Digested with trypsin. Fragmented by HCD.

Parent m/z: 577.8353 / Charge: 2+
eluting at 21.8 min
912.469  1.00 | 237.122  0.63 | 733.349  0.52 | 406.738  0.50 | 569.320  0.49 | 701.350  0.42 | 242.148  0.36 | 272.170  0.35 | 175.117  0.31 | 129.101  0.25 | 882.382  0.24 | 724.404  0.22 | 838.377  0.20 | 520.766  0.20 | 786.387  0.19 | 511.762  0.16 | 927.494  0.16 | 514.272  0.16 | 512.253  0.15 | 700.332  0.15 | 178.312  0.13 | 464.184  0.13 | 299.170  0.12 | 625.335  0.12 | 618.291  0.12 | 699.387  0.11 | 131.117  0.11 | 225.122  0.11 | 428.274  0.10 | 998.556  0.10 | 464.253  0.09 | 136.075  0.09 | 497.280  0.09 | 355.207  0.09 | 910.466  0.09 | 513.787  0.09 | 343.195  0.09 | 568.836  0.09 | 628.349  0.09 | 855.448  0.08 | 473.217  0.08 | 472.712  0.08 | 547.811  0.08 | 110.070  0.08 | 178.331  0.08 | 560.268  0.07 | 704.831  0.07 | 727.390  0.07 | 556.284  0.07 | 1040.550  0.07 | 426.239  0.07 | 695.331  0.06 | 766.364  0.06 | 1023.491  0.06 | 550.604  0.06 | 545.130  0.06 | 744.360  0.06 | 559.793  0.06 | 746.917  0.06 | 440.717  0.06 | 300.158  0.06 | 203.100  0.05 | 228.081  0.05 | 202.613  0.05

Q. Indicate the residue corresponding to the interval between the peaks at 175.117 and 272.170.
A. The difference is 97.053, which corresponds to proline (P), residue mass 97.053.

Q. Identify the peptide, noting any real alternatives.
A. KVDLAAERPR (prob. 99%)

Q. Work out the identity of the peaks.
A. [(175.117, "y1"), (272.170, "y2"), (428.274, "y3"), (628.349, "y5"), (699.387, "y6"), (406.738, "y7^2+"), (927.494, "y8"), (464.253, "y8^2+"), (513.787, "y9^2+"), (343.195, "b3"), (727.390, "b7"), (910.466, "y8-NH3"), (568.836, "p-H2O^2+"), (569.320, "p-NH3^2+")]

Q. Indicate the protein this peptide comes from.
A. U4/U6 snRNA-associated-splicing factor PRP24 (AAT19DRAFT_11173, A0A2S9ZXG1, Rhodotorula toruloides), residues 946 to 955; number of other genes with the same peptide: 1.

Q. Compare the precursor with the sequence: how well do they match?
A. The deviation from the calculated m/z of 577.8357 is -0.6 ppm.